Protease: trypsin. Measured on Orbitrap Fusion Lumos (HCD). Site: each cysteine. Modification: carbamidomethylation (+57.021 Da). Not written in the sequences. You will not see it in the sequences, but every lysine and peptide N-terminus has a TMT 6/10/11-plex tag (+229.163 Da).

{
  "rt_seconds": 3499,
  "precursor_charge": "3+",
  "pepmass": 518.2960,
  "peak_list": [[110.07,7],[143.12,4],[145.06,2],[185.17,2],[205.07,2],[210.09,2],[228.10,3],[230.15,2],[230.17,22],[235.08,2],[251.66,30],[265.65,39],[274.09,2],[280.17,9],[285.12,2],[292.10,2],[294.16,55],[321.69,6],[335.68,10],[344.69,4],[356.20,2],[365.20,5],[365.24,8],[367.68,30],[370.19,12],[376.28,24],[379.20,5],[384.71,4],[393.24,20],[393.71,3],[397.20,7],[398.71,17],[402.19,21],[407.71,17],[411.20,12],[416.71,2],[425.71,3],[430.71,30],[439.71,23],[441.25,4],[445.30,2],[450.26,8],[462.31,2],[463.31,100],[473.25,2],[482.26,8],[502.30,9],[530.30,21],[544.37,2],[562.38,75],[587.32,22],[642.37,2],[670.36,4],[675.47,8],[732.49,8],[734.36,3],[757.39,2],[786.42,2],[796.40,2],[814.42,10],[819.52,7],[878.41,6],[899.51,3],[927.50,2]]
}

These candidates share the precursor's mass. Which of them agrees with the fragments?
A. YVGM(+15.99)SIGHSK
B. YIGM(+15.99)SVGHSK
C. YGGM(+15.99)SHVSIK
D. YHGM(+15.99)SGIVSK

YHGM(+15.99)SGIVSK (D). How many b and y ions match? 3 for A, 3 for B, 6 for C and 16 for D.

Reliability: 99%
Fragment matches: y1 = 376.28 | y2 = 463.31 | y3 = 562.38 | y4 = 675.47 | y5 = 732.49 | y6 = 819.52 | b1 = 393.24 | b2 = 530.30 | b2(2+) = 265.65 | b3 = 587.32 | b3(2+) = 294.16 | b4 = 734.36 | b4(2+) = 367.68 | b5(2+) = 411.20 | b6 = 878.41 | b6(2+) = 439.71 | y2-H2O = 445.30 | y3-H2O = 544.37 | b4-CH4SO = 670.36 | b5-CH4SO = 757.39 | b5-H2O(2+) = 402.19 | b6-CH4SO = 814.42 | b6-H2O(2+) = 430.71 | b7-CH4SO = 927.50 | a1 = 365.24 | a2 = 502.30 | SG internal = 145.06 | GM(+15.99) internal = 205.07 | M(+15.99)S internal = 235.08 | GM(+15.99)S-H2O internal = 274.09 | GM(+15.99)S internal = 292.10 | H immonium = 110.07 | cleaved tag = 230.17